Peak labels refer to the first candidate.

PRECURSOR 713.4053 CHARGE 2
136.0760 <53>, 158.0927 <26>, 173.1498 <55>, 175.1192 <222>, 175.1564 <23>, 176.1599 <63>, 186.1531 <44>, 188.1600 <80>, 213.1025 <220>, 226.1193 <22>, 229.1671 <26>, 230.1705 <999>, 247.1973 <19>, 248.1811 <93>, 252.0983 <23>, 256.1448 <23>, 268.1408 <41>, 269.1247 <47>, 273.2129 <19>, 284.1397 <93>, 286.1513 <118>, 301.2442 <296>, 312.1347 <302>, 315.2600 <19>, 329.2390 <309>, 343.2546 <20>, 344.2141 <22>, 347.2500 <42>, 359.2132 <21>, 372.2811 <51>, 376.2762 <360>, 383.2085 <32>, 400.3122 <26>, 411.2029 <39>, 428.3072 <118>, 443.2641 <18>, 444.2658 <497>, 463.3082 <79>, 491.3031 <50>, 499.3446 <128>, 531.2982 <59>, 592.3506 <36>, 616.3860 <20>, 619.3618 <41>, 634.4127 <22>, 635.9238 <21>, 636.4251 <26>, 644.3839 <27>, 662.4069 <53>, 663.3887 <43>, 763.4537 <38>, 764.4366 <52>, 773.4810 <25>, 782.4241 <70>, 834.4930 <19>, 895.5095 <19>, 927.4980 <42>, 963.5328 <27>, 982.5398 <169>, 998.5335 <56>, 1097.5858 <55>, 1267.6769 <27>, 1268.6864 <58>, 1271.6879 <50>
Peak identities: [(376.28, "y1 +K[+229.1629]"), (491.30, "y2 +D"), (619.36, "y3 +Q"), (782.42, "y4 +Y"), (895.51, "y5 +I"), (982.54, "y6 +S"), (329.24, "b1 +[+229.1629]-V"), (444.27, "b2 +N[+0.9840]"), (531.30, "b3 +S"), (644.38, "b4 +I"), (301.24, "a1"), (616.39, "a4"), (136.08, "imm(Y)"), (230.17, "cleaved tag")]
Interpretation: [+229.1629]-VN[+0.9840]SIYQDK[+229.1629] (high)
PTMs: a TMT 6/10/11-plex tag on the N-terminus, deamidation on N2 and a TMT 6/10/11-plex tag on K8
Formula: C58[13C]8H106N12[15N]2O20
Theoretical neutral mass: 1424.7917 Da
Precursor mass error: +3.1 ppm
Share of listed intensity explained: 51%
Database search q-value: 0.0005
Source protein: Aggrecan core protein (Acan, Q61282)
Protein positions: 96-103
Protein's organism: Mus musculus
Measured neutral mass: 1424.796 Da
Order not fixed by the main ion series: none

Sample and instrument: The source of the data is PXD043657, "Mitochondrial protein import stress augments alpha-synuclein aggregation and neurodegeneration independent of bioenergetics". The sample derives from Mus musculus. Recorded for this sample: material: spinal cord, Triton X-100 insoluble fraction; extract: 0.5% Triton X-100 insoluble fraction. The proteins were cleaved with trypsin. Recorded on Orbitrap Fusion Lumos.